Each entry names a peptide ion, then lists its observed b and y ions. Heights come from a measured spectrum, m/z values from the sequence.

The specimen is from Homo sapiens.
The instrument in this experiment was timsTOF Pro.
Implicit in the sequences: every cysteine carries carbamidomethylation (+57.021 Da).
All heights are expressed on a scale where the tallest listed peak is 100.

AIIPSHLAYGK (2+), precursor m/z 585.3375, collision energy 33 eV
(438.2347 44%)[y4] (482.2973 53%)[b5] (551.3188 45%)[y5] (619.3562 54%)[b6] (688.3777 49%)[y6] (732.4403 24%)[b7]
(775.4097 35%)[y7] (872.4625 100%)[y8] (985.5466 25%)[y9]

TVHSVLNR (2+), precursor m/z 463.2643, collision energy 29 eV
(338.1823 12%)[b3] (402.2459 14%)[y3] (501.3144 18%)[y4] (524.2827 10%)[b5] (588.3464 100%)[y5] (725.4053 34%)[y6]
(824.4737 8%)[y7]

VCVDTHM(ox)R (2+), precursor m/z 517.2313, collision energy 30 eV
(260.1064 100%)[b2] (474.2017 65%)[b4] (560.2609 52%)[y4] (675.2879 100%)[y5] (712.3083 17%)[b6] (774.3563 79%)[y6]
(934.3870 47%)[y7]

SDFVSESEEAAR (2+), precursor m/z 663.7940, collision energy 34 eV
(350.1347 52%)[b3] (449.2031 27%)[b4] (536.2351 21%)[b5] (575.2784 7%)[y5] (662.3104 35%)[y6] (665.2777 26%)[b6]
(791.3530 38%)[y7] (878.3850 100%)[y8] (977.4534 3%)[y9] (1124.5219 23%)[y10]

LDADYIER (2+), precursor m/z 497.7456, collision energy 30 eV
(229.1183 19%)[b2] (304.1616 20%)[y2] (415.1823 19%)[b4] (578.2457 14%)[b5] (766.3730 7%)[y6] (881.4000 100%)[y7]

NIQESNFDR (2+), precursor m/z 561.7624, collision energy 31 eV
(228.1343 16%)[b2] (290.1459 22%)[y2] (356.1928 14%)[b3] (437.2143 21%)[y3] (485.2354 9%)[b4] (551.2573 23%)[y4]
(638.2892 50%)[y5] (686.3104 14%)[b6] (767.3318 61%)[y6] (833.3788 43%)[b7] (895.3904 100%)[y7] (1008.4745 15%)[y8]

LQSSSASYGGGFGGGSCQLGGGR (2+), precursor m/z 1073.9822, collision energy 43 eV
(346.1833 61%)[y4] (459.2674 99%)[y5] (503.2460 62%)[b5] (587.3260 62%)[y6] (661.3151 70%)[b7] (747.3566 100%)[y7]
(824.3785 95%)[b8] (881.4000 73%)[b9] (891.4102 62%)[y9] (995.4429 61%)[b11] (1005.4531 53%)[y11] (1142.5112 40%)[b12]
(1209.5430 64%)[y13] (1323.5858 74%)[y15] (1573.6813 26%)[y17]